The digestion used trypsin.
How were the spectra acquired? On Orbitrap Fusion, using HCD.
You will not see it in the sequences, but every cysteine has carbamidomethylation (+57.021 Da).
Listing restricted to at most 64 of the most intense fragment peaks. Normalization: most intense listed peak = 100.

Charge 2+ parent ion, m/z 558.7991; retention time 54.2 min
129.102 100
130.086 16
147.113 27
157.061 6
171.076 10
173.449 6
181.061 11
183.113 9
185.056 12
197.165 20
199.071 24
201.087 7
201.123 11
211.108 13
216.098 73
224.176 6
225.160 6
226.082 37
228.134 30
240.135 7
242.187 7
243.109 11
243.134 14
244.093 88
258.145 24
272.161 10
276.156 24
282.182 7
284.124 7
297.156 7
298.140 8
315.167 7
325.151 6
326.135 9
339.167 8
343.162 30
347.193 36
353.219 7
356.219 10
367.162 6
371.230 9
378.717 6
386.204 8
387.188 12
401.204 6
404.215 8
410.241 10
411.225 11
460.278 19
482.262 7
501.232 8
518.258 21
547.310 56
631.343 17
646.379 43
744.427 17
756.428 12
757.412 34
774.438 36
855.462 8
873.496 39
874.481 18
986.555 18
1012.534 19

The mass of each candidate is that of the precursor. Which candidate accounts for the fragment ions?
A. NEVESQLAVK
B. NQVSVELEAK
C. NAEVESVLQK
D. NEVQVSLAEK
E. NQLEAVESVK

(D)
The b and y ions that match come to 5 for A, 5 for B, 1 for C, 9 for D and 3 for E.

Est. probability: 99%
What each peak is: y1-H2O at 129.102, y1-NH3 at 130.086, y1 at 147.113, internal-SL-H2O at 183.113, internal-AE at 201.087, internal-SL at 201.123, a2 at 216.098, b2-H2O at 226.082, internal-VQ at 228.134, b2 at 244.093, y2-H2O at 258.145, internal-SLA at 272.161, y2 at 276.156, a3 at 315.167, b3-H2O at 325.151, b3-NH3 at 326.135, b3 at 343.162, y3 at 347.193, y7-H2O 2+ at 378.717, internal-SLAE at 401.204, y4 at 460.278, y5 at 547.310, y6 at 646.379, y7-H2O at 756.428, y7-NH3 at 757.412, y7 at 774.438
Likely interfering peptide: KLELLNQEK/2 at m/z 557.83, with b2 at 242.187, b3 at 371.230, y3 at 404.215, y4 at 518.258, y5 at 631.343, y6 at 744.427, y8 at 986.555